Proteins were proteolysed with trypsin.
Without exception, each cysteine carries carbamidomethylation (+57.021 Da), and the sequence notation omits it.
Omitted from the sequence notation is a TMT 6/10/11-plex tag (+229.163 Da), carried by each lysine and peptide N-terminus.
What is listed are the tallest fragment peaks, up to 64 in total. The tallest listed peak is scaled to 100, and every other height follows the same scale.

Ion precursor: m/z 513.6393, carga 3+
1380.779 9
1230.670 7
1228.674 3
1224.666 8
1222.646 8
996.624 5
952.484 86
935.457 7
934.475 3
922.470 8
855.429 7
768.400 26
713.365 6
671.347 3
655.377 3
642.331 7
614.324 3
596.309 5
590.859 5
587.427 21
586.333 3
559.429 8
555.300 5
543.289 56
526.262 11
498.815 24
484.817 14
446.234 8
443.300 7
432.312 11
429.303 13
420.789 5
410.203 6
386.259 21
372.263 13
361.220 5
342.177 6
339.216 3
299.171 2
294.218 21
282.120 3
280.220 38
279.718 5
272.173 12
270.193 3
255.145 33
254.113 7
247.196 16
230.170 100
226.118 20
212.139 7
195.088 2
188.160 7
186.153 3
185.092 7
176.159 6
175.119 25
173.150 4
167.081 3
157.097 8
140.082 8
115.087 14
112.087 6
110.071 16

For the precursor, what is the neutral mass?
The calculation (m/z − 1.00728) × 3 returns 1537.896 Da.

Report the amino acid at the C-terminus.
R, that is, arginine.

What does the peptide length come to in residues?
Residues: 10.

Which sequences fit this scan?
KPSPQPSSPR
Chance of being right: 99%
Alternative assignments: none in contention

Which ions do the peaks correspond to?
175.119 y1
272.173 y2
446.234 y4
543.289 y5
671.347 y6
768.400 y7
855.429 y8
952.484 y9
587.427 b1
294.218 b1^2
386.259 b3^2
996.624 b5
498.815 b5^2
590.859 b7^2
255.145 y2-17
342.177 y3-17
526.262 y5-17
934.475 y9-18
935.457 y9-17
559.429 a1
157.097 internal-PS-28
167.081 internal-PS-18
185.092 internal-PS
226.118 internal-PQ
410.203 internal-PSPQ
112.087 immonium R-17
230.170 cleaved tag

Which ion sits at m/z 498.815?
m/z 498.815 is identified as b5^2, representing the first 5 residues (KPSPQ), charge 2+.

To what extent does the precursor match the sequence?
The error is -1.4 ppm, given a calculated m/z of 513.6400.

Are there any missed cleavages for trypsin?
Missed sites: 0.

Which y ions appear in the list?
y1, y2, y4, y5, y6, y7, y8 and y9.